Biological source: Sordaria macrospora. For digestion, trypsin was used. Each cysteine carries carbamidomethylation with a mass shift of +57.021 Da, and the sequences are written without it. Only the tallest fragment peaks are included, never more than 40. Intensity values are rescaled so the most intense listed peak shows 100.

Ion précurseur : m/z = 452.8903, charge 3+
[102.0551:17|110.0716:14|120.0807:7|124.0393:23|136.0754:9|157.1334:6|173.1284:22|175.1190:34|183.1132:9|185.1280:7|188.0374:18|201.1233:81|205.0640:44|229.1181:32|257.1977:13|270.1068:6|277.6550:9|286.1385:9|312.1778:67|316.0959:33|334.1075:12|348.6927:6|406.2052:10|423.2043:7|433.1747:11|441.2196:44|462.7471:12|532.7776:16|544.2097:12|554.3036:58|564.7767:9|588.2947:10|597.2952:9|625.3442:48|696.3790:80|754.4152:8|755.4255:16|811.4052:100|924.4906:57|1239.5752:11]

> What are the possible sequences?
  VEGM[Oxidation]IDAALEHR [near certain, 99%]

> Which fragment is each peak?
| m/z | ion |
|---|---|
| 811.4052 | y7 |
| 201.1233 | a2 |
| 696.3790 | y6 |
| 312.1778 | y2 |
| 554.3036 | y4 |
| 924.4906 | y8 |
| 625.3442 | y5 |
| 205.0640 | GM[Oxidation] internal |
| 441.2196 | y3 |
| 175.1190 | y1 |
| 316.0959 | EGM[Oxidation]-H2O internal |
| 229.1181 | b2 |
| 102.0551 | immonium E |
| 532.7776 | y10-CH4SO²⁺ |
| 110.0716 | immonium H |
| 462.7471 | y8²⁺ |
| 334.1075 | EGM[Oxidation] internal |
| 433.1747 | b4 |
| 1239.5752 | y11-H2O |
| 406.2052 | y7²⁺ |
| 286.1385 | b3 |
| 564.7767 | y10²⁺ |
| 277.6550 | y4²⁺ |
| 185.1280 | AL internal |
| 157.1334 | AL-CO internal |
| 348.6927 | y6²⁺ |

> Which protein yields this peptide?
Amine oxidase domain-containing protein (SMACR_02507, A0A8S8ZV60), residues 120 to 131.

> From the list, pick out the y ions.
y1, y2, y3, y4, y5, y6, y7, y8 and y10.

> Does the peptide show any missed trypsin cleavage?
No site was missed.

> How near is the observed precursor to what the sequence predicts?
Calculation gives m/z 452.8907, hence an error of -0.9 ppm.